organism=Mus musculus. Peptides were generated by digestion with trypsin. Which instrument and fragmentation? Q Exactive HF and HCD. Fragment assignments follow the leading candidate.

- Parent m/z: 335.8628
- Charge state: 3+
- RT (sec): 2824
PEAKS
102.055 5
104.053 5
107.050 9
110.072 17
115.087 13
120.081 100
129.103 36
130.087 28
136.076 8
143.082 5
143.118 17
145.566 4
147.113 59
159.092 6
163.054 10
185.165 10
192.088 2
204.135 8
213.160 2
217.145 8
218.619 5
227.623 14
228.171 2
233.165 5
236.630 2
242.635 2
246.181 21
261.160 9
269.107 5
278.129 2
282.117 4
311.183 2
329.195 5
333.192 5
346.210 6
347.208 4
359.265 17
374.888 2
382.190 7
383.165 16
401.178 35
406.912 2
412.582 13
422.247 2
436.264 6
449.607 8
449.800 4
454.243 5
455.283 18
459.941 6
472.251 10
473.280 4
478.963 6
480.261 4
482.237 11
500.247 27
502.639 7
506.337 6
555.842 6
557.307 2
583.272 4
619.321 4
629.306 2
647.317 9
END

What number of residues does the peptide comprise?
8 residues in total.

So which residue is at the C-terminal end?
Lysine, K.

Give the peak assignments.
{"a1": 102.055, "imm(F)": 120.081, "y1-18": 129.103, "y1-17": 130.087, "y1": 147.113, "internal-LV-28": 185.165, "b3-18^2": 192.088, "internal-LV": 213.160, "y2-18": 228.171, "internal-FL-28": 233.165, "y2": 246.181, "internal-FL": 261.160, "y3": 359.265, "b3-18": 383.165, "b3": 401.178, "a4": 472.251, "b4-18": 482.237, "b4": 500.247, "y4": 506.337, "a5": 619.321, "b5-18": 629.306, "b5": 647.317}

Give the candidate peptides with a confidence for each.
ERDVFLVK
Chance of being right: 0.99